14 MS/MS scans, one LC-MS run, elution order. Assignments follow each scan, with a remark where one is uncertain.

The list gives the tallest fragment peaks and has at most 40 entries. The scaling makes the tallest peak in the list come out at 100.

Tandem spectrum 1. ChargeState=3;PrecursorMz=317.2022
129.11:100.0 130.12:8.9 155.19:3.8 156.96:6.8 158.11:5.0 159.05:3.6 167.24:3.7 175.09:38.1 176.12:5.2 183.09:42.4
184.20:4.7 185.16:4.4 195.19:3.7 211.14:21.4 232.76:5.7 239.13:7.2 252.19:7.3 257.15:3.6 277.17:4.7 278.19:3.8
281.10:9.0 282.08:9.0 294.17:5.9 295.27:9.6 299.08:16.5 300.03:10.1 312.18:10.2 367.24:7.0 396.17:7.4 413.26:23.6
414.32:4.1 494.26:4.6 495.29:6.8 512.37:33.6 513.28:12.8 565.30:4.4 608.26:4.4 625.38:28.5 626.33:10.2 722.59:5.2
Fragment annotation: 175.09: y1 +R, 625.38: y5, 722.59: y6 +P, 211.14: b2-17, 626.33: y5 iso1
Candidate peptides:
#1 KVPPQKPR - 0.70
#2 something else - 0.30

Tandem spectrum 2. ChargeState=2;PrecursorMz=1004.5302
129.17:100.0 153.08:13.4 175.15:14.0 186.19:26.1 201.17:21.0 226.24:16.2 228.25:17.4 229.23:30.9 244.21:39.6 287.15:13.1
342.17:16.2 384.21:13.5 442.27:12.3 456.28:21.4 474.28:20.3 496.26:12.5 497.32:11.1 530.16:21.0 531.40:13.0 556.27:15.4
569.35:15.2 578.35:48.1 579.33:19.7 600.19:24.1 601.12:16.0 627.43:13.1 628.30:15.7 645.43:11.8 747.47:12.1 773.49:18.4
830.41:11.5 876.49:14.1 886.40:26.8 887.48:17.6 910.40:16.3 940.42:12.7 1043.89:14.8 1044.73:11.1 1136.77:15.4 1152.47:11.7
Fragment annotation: no assignments
Candidate peptides: unassigned

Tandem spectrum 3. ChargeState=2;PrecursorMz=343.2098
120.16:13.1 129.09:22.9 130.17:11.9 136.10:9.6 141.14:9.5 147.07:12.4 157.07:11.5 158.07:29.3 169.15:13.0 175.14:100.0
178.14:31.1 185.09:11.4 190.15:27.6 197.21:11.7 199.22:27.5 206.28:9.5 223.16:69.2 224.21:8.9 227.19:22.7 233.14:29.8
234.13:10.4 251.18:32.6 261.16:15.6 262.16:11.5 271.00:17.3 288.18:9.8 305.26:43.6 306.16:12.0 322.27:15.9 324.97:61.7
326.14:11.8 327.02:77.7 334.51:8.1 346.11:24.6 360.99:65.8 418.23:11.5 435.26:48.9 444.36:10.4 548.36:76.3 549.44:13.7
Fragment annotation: no assignments
Candidate peptides: no reliable match

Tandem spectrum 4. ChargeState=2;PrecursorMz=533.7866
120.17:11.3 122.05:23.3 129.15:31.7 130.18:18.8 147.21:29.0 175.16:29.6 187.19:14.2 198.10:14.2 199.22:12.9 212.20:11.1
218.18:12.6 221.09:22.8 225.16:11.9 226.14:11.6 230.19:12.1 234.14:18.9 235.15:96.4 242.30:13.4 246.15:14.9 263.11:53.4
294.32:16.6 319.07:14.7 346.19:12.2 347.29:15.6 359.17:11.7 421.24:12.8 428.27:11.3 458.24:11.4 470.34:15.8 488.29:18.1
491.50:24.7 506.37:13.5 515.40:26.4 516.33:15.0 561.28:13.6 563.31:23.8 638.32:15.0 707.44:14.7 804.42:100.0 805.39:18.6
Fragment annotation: 175.16: y1 +R, 246.15: y2 +A, 359.17: y3 +L, 506.37: y4 +F, 563.31: y5 +G, 221.09: b2 +GY, 561.28: b6, 488.29: y4-18, 120.17: Imm-F
Candidate peptides:
#1 GYVPSGFLAR - 0.90
PTMs: none | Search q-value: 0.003 | Residues whose order the peaks leave open: G1-Y2, V3-S5

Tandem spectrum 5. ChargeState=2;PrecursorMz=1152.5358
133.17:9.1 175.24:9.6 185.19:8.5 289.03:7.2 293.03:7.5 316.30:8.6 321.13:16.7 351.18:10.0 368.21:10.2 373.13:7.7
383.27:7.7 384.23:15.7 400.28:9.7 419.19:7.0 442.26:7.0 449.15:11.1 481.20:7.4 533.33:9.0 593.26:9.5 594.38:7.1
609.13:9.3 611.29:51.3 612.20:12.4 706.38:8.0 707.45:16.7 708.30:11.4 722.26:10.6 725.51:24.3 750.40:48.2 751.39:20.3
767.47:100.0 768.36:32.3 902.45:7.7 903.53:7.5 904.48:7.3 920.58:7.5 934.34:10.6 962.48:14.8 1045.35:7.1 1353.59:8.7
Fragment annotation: 175.24: y1 +R, 400.28: y3 +PQ, 767.47: y6 +PNR, 373.13: b3 +LVC(+57.02), 533.33: b4 +C(+57.02), 934.34: b7 +C(+57.02)QL, 383.27: y3-17, 750.40: y6-17, 962.48: y8-17, 1353.59: y11-17, 185.19: a2, 751.39: y6-17 iso1, 768.36: y6 iso1
Candidate peptides:
#1 LVC(+57.02)C(+57.02)C(+57.02)QLYEVPDPNRPQR - 0.90
PTMs: carbamidomethylation on C3, carbamidomethylation on C4 and carbamidomethylation on C5 | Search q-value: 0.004 | Residues whose order the peaks leave open: L1-C3, C5-L7, Y8-D12, P13-R15, P16-Q17

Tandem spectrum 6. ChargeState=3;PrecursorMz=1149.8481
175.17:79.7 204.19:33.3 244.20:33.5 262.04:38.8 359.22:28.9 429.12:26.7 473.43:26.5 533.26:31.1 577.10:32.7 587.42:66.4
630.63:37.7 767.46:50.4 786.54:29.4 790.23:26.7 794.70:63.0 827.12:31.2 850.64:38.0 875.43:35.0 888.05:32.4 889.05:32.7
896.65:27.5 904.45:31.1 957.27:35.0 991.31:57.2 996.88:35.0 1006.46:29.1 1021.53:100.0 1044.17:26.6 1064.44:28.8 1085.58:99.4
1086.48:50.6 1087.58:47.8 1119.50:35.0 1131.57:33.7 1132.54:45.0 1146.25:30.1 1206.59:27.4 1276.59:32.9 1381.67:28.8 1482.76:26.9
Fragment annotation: 175.17: y1 +R, 262.04: y2 +S, 767.46: y7, 904.45: y8 +H, 991.31: y9 +S, 1119.50: y10 +Q, 1206.59: y11 +S, 577.10: b6, 359.22: b4-18
Candidate peptides:
#1 GSMTSLESSHSGFSQLSAATTSSSQSHSSSMISR - 0.90
PTMs: none | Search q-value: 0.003 | Residues whose order the peaks leave open: G1-L6, E7-S23, S28-I32

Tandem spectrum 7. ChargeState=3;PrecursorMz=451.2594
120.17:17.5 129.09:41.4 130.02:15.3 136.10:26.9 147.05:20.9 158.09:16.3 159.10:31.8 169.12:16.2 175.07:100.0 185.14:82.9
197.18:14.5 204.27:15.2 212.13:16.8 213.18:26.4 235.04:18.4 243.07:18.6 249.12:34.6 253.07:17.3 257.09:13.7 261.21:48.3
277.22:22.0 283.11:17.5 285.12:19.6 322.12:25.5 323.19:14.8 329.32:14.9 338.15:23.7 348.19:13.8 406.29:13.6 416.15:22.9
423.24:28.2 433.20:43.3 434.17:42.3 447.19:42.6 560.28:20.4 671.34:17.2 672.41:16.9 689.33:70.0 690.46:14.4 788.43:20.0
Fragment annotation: no assignments
Candidate peptides: unidentified

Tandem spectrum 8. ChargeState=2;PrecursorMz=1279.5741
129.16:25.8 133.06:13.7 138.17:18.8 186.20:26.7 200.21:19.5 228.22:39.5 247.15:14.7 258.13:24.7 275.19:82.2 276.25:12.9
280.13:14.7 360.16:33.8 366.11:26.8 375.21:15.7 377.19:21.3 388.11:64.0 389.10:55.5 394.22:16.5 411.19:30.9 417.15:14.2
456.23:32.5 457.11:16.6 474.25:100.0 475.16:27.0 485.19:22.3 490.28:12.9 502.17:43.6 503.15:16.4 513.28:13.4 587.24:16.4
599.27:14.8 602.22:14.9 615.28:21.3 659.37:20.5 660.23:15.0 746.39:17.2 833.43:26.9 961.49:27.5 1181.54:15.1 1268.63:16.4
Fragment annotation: 377.19: y3 +TEK, 474.25: y4 +P, 602.22: y5 +K, 659.37: y6 +G, 746.39: y7 +S, 833.43: y8 +S, 961.49: y10 +GA, 1181.54: y12 +GY, 1268.63: y13 +S, 228.22: b2 +IN, 388.11: b3 +C(+57.02), 502.17: b4 +N, 615.28: b5 +I, 129.16: y1-18, 258.13: y2-18, 456.23: y4-18, 485.19: b4-17, 200.21: a2, 360.16: a3, 587.24: a5, 475.16: y4 iso1, 503.15: b4 iso1
Candidate peptides:
#1 INC(+57.02)NIFSYDYSGYGASSGKPTEK - 0.99
PTMs: carbamidomethylation on C3 | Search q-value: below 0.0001 | Residues whose order the peaks leave open: I1-N2, F6-Y10, G12-Y13, G14-A15, T21-K23

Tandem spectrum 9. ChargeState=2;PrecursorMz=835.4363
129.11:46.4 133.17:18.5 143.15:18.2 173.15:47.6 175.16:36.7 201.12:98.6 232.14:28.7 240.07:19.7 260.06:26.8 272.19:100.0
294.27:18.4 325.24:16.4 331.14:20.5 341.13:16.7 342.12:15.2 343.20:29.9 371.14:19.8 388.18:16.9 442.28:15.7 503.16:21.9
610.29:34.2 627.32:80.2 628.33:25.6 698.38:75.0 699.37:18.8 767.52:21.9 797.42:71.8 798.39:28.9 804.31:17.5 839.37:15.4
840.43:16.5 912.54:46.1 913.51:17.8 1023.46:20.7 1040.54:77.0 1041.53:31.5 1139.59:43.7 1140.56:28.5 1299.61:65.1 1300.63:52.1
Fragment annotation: 175.16: y1 +R, 627.32: y5, 698.38: y6 +A, 797.42: y7 +V, 912.54: y8 +D, 1040.54: y9 +Q, 1139.59: y10 +V, 1299.61: y11 +C(+57.02), 201.12: b2 +SL, 272.19: b3 +A, 371.14: b4 +V, 610.29: y5-17, 1023.46: y9-17, 173.15: a2, 343.20: a4, 503.16: a5, 628.33: y5 iso1, 699.37: y6 iso1, 798.39: y7 iso1, 913.51: y8 iso1, 1041.53: y9 iso1, 1300.63: y11 iso1
Candidate peptides:
#1 SLAVC(+57.02)VQDVAPNLQR - 0.99
PTMs: carbamidomethylation on C5 | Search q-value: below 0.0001 | Residues whose order the peaks leave open: S1-L2, P11-Q14

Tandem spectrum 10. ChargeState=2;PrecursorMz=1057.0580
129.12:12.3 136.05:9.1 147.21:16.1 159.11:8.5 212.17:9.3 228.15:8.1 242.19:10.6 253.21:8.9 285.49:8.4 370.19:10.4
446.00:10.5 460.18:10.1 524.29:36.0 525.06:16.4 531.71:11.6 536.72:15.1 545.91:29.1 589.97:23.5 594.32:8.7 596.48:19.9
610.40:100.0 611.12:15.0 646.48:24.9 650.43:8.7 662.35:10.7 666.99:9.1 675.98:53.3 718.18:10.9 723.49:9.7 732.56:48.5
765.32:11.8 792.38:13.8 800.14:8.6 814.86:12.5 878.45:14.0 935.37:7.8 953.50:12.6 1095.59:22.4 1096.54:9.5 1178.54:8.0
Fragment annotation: 147.21: y1 +K, 650.43: y5, 610.40: b6, 723.49: b7 +I, 953.50: b9 +ET, 545.91: b10^2 +H, 675.98: b12^2 +EM, 732.56: b13^2 +L, 129.12: y1-18, 242.19: y2-18, 935.37: b9-18, 136.05: Imm-Y
Candidate peptides:
#1 GDIRPAIETHEMLYQVIK - 0.90
PTMs: none | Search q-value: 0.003 | Residues whose order the peaks leave open: G1-A6, E8-T9, E11-M12, Y14-I17

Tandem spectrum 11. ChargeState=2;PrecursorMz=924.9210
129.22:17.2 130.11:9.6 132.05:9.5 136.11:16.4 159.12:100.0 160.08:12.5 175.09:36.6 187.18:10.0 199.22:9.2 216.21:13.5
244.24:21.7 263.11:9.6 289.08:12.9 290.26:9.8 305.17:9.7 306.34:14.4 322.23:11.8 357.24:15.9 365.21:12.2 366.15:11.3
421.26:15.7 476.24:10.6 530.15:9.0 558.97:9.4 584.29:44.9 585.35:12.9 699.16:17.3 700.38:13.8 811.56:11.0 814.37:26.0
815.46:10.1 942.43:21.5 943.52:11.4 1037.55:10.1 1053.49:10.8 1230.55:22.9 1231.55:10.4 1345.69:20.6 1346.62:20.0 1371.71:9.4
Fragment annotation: 175.09: y1 +R, 322.23: y2 +F, 421.26: y3 +V, 584.29: y4 +Y, 814.37: y6 +DD, 942.43: y7 +K, 1230.55: y9 +C(+57.02)Q, 1345.69: y10 +D, 357.24: b3 +LGW, 305.17: y2-17, 1053.49: y8-17, 476.24: a4, 136.11: Imm-Y, 159.12: Imm-W, 585.35: y4 iso1, 815.46: y6 iso1, 943.52: y7 iso1, 1231.55: y9 iso1, 1346.62: y10 iso1
Candidate peptides:
#1 LGWFDC(+57.02)QKDDYVFR - 0.99
PTMs: carbamidomethylation on C6 | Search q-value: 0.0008 | Residues whose order the peaks leave open: L1-W3, C6-Q7

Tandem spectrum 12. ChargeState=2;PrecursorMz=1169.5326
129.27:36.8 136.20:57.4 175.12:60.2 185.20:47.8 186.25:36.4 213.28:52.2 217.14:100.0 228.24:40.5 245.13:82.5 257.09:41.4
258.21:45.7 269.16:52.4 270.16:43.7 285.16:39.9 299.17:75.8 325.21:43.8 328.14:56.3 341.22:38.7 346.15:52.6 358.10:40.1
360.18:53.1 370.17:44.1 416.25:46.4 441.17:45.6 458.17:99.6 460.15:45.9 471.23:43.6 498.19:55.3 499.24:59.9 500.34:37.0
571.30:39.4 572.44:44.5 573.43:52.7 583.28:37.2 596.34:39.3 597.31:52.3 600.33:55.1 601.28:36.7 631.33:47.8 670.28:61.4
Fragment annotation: 175.12: y1 +R, 498.19: y4 +PLI, 416.25: b4, 299.17: b3-18
Candidate peptides:
#1 QTSVPDQM(+15.99)DNTSSVC(+57.02)SSPLIR - 0.60
#2 something else - 0.40

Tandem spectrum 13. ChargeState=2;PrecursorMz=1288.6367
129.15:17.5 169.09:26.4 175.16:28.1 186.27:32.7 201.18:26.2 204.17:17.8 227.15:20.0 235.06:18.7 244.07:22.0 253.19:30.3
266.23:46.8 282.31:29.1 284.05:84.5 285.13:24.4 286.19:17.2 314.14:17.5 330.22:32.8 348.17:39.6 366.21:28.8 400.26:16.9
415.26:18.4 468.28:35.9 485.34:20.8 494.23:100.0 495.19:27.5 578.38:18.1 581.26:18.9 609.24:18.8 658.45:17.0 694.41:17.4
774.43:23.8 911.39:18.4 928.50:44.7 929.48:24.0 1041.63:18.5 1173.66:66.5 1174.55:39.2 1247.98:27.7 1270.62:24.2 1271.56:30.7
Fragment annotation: 284.05: y2 +HK, 494.23: y4 +PL, 609.24: y5 +D, 235.06: b2 +FS, 348.17: b3 +L, 928.50: b8, 1041.63: b9 +I, 129.15: y1-18, 266.23: y2-18, 330.22: b3-18, 658.45: b6-18, 911.39: b8-17, 495.19: y4 iso1, 929.48: b8 iso1
Candidate peptides:
#1 FSLLSQHDISFYEALESDPLHK - 0.90
PTMs: none | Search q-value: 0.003 | Residues whose order the peaks leave open: F1-S2, L4-D8, S10-S17, P19-L20, H21-K22

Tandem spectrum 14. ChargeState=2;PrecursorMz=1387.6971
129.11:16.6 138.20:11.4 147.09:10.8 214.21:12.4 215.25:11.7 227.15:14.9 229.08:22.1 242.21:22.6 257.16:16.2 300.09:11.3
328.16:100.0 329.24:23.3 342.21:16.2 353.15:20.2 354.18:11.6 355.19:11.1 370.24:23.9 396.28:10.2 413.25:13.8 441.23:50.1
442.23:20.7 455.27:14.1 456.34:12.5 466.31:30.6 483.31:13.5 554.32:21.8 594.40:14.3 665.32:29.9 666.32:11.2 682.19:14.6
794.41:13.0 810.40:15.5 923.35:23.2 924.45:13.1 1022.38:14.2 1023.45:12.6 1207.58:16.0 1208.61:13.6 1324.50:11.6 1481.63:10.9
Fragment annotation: 147.09: y1 +K, 466.31: y4 +GMM, 594.40: y5 +Q, 794.41: y7 +EA, 923.35: y8 +E, 1022.38: y9 +V, 1207.58: y11 +GK, 229.08: b2 +ID, 328.16: b3 +V, 441.23: b4 +L, 554.32: b5 +L, 810.40: b7 +QQ, 129.11: y1-18, 300.09: a3, 413.25: a4, 665.32: y6 or b6-17, 442.23: b4 iso1, 924.45: y8 iso1, 1208.61: y11 iso1
Candidate peptides:
#1 IDVLLQQIEELGSEGKVEEAQGMMK - 0.99
PTMs: none | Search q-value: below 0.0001 | Residues whose order the peaks leave open: I1-D2, I8-E14, G15-K16, E19-A20, G22-M24

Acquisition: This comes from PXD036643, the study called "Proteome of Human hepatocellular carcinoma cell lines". Species of origin: Homo sapiens. Experimental condition: run type: fraction series; strain: HCCLM3; material: cultured cells; health: hepatocellular carcinoma; medium: DMEM with 10% fetal bovine serum; extract: whole-cell lysate tryptic peptides, high-pH reversed-phase fractionated; fraction: 5. Proteins were proteolysed with trypsin. Which instrument and fragmentation? Q Exactive HF and HCD. Low-resolution MS/MS; allow 0.5 m/z on fragment masses.